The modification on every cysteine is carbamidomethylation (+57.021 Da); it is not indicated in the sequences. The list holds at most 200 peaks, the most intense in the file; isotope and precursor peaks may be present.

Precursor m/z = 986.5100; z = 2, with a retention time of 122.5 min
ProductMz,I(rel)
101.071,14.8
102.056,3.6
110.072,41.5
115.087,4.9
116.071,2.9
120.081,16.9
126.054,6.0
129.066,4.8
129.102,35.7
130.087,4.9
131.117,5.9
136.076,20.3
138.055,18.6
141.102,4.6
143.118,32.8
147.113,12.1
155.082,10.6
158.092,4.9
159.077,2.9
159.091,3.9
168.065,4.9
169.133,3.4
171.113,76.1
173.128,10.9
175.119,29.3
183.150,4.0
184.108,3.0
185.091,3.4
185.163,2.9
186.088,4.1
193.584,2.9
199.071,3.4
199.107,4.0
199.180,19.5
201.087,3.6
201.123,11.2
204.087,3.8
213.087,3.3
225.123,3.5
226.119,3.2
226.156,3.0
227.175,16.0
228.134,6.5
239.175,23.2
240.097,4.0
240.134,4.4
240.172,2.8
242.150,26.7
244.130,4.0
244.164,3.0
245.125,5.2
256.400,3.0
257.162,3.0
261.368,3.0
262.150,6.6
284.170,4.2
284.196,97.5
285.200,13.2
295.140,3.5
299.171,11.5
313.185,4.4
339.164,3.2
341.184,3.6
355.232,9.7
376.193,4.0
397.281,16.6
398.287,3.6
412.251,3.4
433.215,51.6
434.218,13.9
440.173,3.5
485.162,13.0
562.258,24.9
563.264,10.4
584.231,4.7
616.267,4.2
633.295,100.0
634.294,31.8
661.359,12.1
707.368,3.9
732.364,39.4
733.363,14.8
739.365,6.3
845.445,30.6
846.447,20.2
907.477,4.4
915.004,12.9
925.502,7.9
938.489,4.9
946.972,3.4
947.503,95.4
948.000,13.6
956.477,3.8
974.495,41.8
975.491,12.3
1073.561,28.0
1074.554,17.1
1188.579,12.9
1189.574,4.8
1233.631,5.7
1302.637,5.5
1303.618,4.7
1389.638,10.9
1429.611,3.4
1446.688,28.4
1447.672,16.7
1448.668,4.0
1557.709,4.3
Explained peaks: 175.119 -> y_1 +R; 262.150 -> y_2 +S; 376.193 -> y_3 +N; 433.215 -> y_4 +G; 562.258 -> y_5 +E; 633.295 -> y_6 +A; 732.364 -> y_7 +V; 845.445 -> y_8 +L; 974.495 -> y_9 +E; 1073.561 -> y_10 +V; 1188.579 -> y_11 +D; 1302.637 -> y_12 +N; 1446.688 -> y_14 +GS; 171.113 -> b_2 +AV; 284.196 -> b_3 +I; 397.281 -> b_4 +L; 158.092 -> y_1-NH3; 245.125 -> y_2-NH3; 616.267 -> y_6-NH3; 956.477 -> y_9-H2O; 1557.709 -> y_15-NH3; 143.118 -> a_2; 186.088 -> internal-QG; 199.180 -> internal-IL-CO; 201.087 -> internal-AE; 227.175 -> internal-IL; 242.150 -> internal-LQ; 299.171 -> internal-LQG; 355.232 -> internal-ILQ; 101.071 -> Q immonium; 102.056 -> E immonium; 285.200 -> b_3 iso1; 398.287 -> b_4 iso1; 434.218 -> y_4 iso1; 563.264 -> y_5 iso1; 634.294 -> y_6 iso1; 733.363 -> y_7 iso1; 846.447 -> y_8 iso1; 975.491 -> y_9 iso1; 1189.574 -> y_11 iso1
First choice: AVILQGSNDVELVAEGNSR at M+1 (confidence 85%)
Mods: none; Molecular formula: C82H139N25O31; Theoretical neutral mass: 1970.0069 Da; Cleavages seen: 16 of 18; Source protein: Collagen alpha-2(I) chain (COL1A2, P08123); Protein positions: 1289-1307; Measured neutral mass: 1971.005 Da (M+1 peak); Order not fixed by the main ion series: A1-V2, G6-S7

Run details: The sample analysed here came from Homo sapiens. The sample was digested using trypsin. Frag. method: HCD.